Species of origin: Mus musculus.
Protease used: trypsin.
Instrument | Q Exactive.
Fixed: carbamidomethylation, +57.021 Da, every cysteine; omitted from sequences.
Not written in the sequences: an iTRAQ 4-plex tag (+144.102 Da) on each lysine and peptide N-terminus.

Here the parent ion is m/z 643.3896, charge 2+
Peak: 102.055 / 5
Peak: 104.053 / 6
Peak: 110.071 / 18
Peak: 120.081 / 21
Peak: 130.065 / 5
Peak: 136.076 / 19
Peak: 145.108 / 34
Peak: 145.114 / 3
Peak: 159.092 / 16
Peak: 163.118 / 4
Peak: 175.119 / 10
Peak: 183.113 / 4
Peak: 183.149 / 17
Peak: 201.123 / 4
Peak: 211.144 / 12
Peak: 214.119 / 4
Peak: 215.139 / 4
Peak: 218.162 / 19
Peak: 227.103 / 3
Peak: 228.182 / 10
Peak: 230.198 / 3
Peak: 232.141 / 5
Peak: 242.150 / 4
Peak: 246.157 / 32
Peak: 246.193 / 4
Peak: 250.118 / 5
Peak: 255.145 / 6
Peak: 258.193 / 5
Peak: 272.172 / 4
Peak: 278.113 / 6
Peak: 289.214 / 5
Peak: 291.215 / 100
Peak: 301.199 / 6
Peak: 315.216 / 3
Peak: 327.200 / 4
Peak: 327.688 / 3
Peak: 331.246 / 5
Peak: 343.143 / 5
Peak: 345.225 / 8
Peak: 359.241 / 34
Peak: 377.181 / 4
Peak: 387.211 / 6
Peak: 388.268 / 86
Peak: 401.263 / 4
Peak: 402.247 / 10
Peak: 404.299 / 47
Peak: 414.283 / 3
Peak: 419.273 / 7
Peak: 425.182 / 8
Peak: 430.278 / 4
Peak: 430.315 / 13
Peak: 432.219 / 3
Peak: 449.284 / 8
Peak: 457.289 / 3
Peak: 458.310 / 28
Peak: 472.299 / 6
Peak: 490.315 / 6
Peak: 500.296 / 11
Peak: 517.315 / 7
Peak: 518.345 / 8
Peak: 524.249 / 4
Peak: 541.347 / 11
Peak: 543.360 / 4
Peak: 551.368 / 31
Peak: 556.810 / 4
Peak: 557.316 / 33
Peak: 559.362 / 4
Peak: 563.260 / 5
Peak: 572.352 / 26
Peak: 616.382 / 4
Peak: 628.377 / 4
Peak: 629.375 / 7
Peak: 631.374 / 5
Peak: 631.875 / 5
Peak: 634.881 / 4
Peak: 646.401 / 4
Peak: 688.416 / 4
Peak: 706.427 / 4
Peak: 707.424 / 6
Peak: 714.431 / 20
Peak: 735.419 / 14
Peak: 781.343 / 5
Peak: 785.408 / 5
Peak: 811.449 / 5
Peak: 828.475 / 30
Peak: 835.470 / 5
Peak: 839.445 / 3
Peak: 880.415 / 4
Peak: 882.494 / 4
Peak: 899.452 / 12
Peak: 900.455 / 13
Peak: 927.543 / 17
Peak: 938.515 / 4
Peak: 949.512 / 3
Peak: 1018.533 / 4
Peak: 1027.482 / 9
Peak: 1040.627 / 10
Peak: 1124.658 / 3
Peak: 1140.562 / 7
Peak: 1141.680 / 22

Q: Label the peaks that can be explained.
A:
Imm-F	120.081
Imm-Y	136.076
intact tag	145.108
VN internal	214.119
a1+	218.162
b1+	246.157
NY-CO internal	250.118
NY internal	278.113
y1+	291.215
LVN internal	327.200
a2+	331.246
b2+	359.241
VNY internal	377.181
y2+	404.299
NYF internal	425.182
a3+	430.315
b3+	458.310
VNYF internal	524.249
y3+	551.368
b4+	572.352
p-NH3++	634.881
a5+	707.424
y4+	714.431
b5+	735.419
y5-NH3+	811.449
y5+	828.475
y6+	927.543
y7+	1040.627

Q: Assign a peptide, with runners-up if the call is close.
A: TLVNYFLK [confident]

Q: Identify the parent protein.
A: Lysosomal alpha-mannosidase (Man2b1, O09159), residues 291 to 298.

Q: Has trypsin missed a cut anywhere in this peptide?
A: Count: 0.

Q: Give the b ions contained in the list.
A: b1, b2, b3, b4 and b5.

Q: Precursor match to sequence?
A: The computed m/z is 643.3915; the error is therefore -3.0 ppm.